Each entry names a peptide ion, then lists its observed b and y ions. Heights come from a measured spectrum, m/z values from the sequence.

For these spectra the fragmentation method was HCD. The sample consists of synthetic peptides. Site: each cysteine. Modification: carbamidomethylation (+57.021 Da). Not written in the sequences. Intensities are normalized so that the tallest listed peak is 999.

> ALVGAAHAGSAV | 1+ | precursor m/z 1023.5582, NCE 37
185.128	639	b2
189.123	70	y2
276.155	40	y3
284.197	180	b3
341.218	450	b4
404.214	70	y5
412.255	749	b5
483.293	669	b6
541.273	949	y6
612.310	130	y7
620.352	999	b7
683.347	40	y8
691.389	330	b8
740.369	110	y9
748.410	170	b9
835.442	110	b10
839.437	40	y10
906.479	40	b11

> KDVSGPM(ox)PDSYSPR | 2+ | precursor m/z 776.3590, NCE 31
175.119	50	y1
244.129	280	b2
272.172	170	y2
343.198	480	b3
359.204	170	y3
430.230	310	b4
487.251	210	b5
533.237	160	y9(2+)
561.748	40	y10(2+)
605.264	50	y11(2+)
609.299	759	y5
724.326	40	y6
731.339	140	b7
821.379	999	y7
943.419	190	b9
968.414	50	y8
1065.467	410	y9
1122.488	470	y10
1209.521	480	y11
1308.589	130	y12
1423.616	130	y13

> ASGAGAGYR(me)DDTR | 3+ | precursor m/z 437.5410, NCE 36
159.076	90	b2
175.119	100	y1
216.098	40	b3
276.167	999	y2
391.194	50	y3
448.715	40	y7(2+)
484.233	30	y8(2+)
506.221	40	y4
512.744	160	y9(2+)
548.263	60	y10(2+)
576.773	170	y11(2+)
620.289	80	y12(2+)
805.395	50	b9